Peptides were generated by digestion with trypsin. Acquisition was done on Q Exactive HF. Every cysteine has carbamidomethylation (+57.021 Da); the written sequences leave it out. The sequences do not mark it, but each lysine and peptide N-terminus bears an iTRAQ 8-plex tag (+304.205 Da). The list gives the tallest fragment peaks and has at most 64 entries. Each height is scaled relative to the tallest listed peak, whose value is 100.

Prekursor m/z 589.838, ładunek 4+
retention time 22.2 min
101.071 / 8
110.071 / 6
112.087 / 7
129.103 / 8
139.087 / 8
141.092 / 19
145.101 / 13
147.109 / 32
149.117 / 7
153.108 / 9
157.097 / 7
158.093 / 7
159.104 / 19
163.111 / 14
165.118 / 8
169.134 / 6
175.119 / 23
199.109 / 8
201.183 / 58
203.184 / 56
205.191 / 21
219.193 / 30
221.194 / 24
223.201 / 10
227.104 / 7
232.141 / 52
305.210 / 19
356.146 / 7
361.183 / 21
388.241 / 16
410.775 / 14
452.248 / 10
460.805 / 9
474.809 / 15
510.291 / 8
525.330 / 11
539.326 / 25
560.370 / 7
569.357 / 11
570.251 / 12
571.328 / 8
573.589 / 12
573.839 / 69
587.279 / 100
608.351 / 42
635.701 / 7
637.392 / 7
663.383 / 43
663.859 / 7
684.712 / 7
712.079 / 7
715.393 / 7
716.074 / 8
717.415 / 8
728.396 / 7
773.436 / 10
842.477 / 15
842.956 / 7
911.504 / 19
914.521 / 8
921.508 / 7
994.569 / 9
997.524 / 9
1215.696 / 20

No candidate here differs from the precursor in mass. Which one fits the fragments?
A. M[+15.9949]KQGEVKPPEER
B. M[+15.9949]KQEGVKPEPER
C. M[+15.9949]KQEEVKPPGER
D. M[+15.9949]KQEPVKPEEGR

The answer is D. The b and y ion matches total 3 for A, 6 for B, 7 for C and 10 for D.

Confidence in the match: confident
Annotation: 101.071 (imm Q), 112.087 (imm R-NH3), 158.093 (y_1-NH3), 175.119 (y_1), 232.141 (y_2), 305.210 (cleaved tag), 356.146 (PEE internal), 361.183 (y_3), 452.248 (b_1), 510.291 (y_6^2), 570.251 (y_5-NH3), 571.328 (b_4^2), 573.839 (prec-CH4SO^4), 587.279 (y_5), 608.351 (y_8^2), 635.701 (y_11^3), 728.396 (y_10-NH3^2), 1215.696 (y_8)